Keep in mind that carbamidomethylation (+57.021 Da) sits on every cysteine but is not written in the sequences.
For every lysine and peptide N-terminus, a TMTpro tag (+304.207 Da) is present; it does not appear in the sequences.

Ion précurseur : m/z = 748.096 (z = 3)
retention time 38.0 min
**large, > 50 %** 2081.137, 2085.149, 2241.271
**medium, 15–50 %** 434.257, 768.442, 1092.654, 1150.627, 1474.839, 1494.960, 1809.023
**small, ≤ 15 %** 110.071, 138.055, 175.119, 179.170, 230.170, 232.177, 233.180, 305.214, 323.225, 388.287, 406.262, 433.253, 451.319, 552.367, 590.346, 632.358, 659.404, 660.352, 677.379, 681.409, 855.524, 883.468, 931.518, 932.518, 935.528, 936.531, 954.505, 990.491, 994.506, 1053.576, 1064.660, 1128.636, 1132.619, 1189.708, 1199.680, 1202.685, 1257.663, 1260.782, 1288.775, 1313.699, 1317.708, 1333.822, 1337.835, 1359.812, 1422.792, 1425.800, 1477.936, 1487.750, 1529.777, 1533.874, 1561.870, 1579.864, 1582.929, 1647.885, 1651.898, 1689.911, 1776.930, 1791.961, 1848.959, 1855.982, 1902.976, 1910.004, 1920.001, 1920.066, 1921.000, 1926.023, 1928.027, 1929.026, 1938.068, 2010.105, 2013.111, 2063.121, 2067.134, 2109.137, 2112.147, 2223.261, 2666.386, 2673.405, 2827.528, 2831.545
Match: EPEKPVADSETK [99%]
Modifications: only the fixed ones; Molecular formula: C80[13C]21H167N17[15N]6O32; Share of listed intensity explained: 32%; Cleavages seen: 10 of 11; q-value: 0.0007; Protein: Excitatory amino acid transporter 1 (Slc1a3, P24942); Location: 531-542; Organism: Rattus norvegicus; Observed mass: 2241.266 Da; Peptide ends: one end was not made by the enzyme; Order not shown by the fragments: P2-E3
Matched peaks:
305.214	intact tag
406.262	a1
434.257	b1
451.319	y1
552.367	y2
632.358	a3
659.404	int(PEK)
660.352	b3
681.409	y3
768.442	y4
855.524	int(PEKPV)
883.468	y5
954.505	y6
1053.576	y7
1064.660	a4
1092.654	b4
1132.619	y8-H2O
1150.627	y8
1189.708	b5
1260.782	a6
1288.775	b6
1359.812	b7
1474.839	b8
1533.874	a9
1561.870	b9
1582.929	y9
1791.961	b11
1809.023	y11

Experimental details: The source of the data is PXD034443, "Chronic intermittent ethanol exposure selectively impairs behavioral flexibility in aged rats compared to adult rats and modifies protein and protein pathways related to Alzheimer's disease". The sample was prepared from Rattus norvegicus. The sample: material: hippocampus; time: aged (70 weeks old at start); tmt mix: ethanol gavage and water gavage rats; fraction: 18. The digest was prepared with trypsin. The peptides were measured on Q Exactive HF.